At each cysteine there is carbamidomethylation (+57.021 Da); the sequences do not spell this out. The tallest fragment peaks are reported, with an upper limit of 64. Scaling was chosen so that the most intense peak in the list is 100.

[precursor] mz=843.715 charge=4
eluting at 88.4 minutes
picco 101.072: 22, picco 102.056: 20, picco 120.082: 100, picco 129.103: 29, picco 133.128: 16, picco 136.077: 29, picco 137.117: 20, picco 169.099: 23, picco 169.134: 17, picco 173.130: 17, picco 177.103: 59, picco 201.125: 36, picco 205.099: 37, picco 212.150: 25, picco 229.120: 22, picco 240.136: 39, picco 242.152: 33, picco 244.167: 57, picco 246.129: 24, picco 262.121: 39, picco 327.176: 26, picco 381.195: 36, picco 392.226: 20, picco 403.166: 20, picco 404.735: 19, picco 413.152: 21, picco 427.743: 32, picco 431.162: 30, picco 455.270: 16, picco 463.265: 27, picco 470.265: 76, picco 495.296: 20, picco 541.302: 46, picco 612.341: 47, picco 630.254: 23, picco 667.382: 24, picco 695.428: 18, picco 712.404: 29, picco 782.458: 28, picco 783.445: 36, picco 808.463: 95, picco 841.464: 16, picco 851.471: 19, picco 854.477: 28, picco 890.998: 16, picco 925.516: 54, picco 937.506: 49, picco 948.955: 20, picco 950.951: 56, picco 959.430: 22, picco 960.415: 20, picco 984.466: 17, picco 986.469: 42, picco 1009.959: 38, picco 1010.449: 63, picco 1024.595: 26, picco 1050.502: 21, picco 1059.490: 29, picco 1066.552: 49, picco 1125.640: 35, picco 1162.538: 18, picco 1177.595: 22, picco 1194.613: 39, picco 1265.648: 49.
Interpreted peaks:
ion	m/z
y2	244.17
y4	470.27
y5	541.30
y6	612.34
y8	808.46
y8++	404.74
y9	937.51
y10	1066.55
y11	1194.61
y12	1265.65
b8	712.40
b9	783.45
b9++	392.23
b10	854.48
b10++	427.74
b11	925.52
b11++	463.27
b12	1024.60
b13	1125.64
y1-H2O	129.10
y11-NH3	1177.60
b2-H2O	240.14
a1	102.06
internal PA	169.10
internal VT-CO	173.13
internal VT	201.13
internal AVA	242.15
internal PAAIAA	495.30
Imm-Q	101.07
First choice: EKAVAAAAAAAVTPAAIAAATTTLAQEEPVAAPEPK 90%
PTMs: none
Formula: C148H247N39O50
Monoisotopic mass: 3370.7984 Da
Intensity explained: 51%
Bonds covered: 15 of 35
From protein: Serine/arginine repetitive matrix protein 1 (SRRM1, Q8IYB3)
Species: Homo sapiens
Order not shown by the fragments: E1-A8, P14-L24, P29-V30, P33-E34, P35-K36

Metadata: The sample is from Homo sapiens. Experimental condition: extract: whole proteome; method: triplex SILAC (light/medium/heavy), basic reversed-phase fractionation, Q Exactive; silac mix: light DMSO, medium lenalidomide 1 uM, heavy lenalidomide 10 uM; fraction: 16. The peptides result from digestion with trypsin. Method used for fragmentation: HCD.